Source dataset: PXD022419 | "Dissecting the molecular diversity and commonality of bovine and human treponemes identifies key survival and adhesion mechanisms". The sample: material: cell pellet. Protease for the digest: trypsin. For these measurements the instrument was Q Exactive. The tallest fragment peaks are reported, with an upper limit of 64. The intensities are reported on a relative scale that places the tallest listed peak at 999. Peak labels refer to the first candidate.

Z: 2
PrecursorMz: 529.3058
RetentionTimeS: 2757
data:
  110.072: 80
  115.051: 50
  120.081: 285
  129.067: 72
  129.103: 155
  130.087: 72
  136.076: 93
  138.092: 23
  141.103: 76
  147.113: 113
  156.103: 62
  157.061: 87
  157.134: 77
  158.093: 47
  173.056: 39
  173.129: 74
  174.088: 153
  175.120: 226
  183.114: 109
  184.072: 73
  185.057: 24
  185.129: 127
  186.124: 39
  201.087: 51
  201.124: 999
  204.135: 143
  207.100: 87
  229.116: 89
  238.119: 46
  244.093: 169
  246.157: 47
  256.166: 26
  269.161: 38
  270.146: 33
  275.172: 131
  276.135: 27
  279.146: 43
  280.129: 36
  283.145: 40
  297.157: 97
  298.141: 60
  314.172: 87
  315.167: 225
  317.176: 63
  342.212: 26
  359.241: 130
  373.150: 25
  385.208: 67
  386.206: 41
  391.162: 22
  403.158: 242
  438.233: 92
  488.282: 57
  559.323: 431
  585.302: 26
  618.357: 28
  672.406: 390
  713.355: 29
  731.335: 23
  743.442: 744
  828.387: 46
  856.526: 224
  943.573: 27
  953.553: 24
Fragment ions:
mz,ion
175.120,y1
246.157,y2
359.241,y3
488.282,y4
559.323,y5
672.406,y6
743.442,y7
856.526,y8
315.167,b3
386.206,b4
158.093,y1-NH3
342.212,y3-NH3
184.072,b2-H2O
185.057,b2-NH3
297.157,b3-H2O
298.141,b3-NH3
174.088,a2
157.134,LA-CO internal
173.129,SL-CO internal
183.114,SL-H2O internal
185.129,LA internal
201.087,AE internal
201.124,SL internal
256.166,AIA internal
314.172,IAE internal
385.208,AIAE internal
Rank 1: NSLAIAELAR - possible / NSIALAELAR - possible
These differ only by I and L, which have the same mass.
Probable second peptide in the scan: DLDGAFYAGK/2 at m/z 528.76, with y1 147.113, y2 204.135, y3 275.172, y4 438.233, y5 585.302, y8 828.387